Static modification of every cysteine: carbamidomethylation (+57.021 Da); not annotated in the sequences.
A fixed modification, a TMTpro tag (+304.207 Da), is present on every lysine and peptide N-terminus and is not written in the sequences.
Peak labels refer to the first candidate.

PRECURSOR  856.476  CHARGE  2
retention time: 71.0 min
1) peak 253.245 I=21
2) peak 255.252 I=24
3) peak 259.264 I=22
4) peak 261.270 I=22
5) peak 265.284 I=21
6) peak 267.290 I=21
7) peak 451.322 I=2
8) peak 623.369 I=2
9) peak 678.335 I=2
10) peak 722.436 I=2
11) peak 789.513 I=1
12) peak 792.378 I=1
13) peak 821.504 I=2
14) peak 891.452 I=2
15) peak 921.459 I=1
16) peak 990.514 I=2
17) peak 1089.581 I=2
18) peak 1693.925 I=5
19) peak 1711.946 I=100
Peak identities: 451.322 (y1+), 623.369 (y3+), 722.436 (y4+), 821.504 (y5+), 678.335 (b4+), 792.378 (b5+), 891.452 (b6+), 990.514 (b7+), 1089.581 (b8+), 1711.946 (parent+)
Hits:
1. SNGDNVVVGDK (0.90)
Modifications: only the fixed ones | Theoretical neutral mass: 1710.9398 Da | Matched intensity: 46% | Bond coverage: 6 of 10 | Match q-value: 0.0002

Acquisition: Sample source (organism): Cricetulus griseus. Experimental condition: run type: fraction series; strain: CHO-K1 GS; material: cells; extract: tryptic peptides, high pH reversed-phase fraction; fraction: fraction 2. Proteolytic enzyme: trypsin. The instrument in this experiment was timsTOF Pro.